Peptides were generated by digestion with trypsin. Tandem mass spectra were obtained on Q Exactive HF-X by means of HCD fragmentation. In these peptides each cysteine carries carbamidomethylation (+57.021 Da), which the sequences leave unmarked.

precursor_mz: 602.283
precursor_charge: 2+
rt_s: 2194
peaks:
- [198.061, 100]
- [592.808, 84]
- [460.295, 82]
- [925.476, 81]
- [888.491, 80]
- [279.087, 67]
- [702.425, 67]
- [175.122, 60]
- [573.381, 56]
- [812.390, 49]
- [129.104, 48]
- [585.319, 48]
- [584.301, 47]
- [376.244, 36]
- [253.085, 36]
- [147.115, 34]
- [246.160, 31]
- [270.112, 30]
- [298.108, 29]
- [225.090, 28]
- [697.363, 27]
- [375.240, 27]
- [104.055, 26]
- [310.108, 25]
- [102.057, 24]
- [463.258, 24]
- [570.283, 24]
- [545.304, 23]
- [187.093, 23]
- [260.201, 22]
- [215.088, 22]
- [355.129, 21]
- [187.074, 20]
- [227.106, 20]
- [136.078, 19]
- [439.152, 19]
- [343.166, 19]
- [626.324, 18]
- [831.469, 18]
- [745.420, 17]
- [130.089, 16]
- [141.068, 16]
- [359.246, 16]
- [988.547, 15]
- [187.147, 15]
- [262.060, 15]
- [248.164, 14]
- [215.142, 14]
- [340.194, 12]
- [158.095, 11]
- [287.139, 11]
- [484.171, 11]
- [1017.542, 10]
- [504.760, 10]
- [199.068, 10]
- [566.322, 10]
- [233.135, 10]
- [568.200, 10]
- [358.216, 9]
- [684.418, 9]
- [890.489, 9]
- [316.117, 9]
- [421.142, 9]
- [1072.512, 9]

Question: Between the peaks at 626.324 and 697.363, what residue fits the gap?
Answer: The separation is 71.039, consistent with alanine (A) at residue mass 71.037.

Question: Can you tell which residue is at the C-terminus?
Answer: K = lysine.

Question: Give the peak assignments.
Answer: 104.055 imm(M); 129.104 y1-18; 130.089 y1-17; 136.078 imm(Y); 147.115 y1; 215.088 b2-64; 248.164 y2; 279.087 b2; 358.216 y3-18; 463.258 y4; 570.283 prec-64^2+; 626.324 y5; 697.363 y6; 812.390 y7; 925.476 y8; 1072.512 y9

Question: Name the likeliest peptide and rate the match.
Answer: MM(+15.99)LDAYSQTK [0.95]

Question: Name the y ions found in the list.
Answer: y1, y2, y4, y5, y6, y7, y8 and y9.

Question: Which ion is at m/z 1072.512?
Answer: mz=1072.512; ion=y9; description=the last 9 residues (MLDAYSQTK), charge 1+

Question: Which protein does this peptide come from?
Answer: Putative aldehyde dehydrogenase AldA (BTBSAS_90104, A0A1D2JTI4, Brochothrix thermosphacta), residues 468 to 477.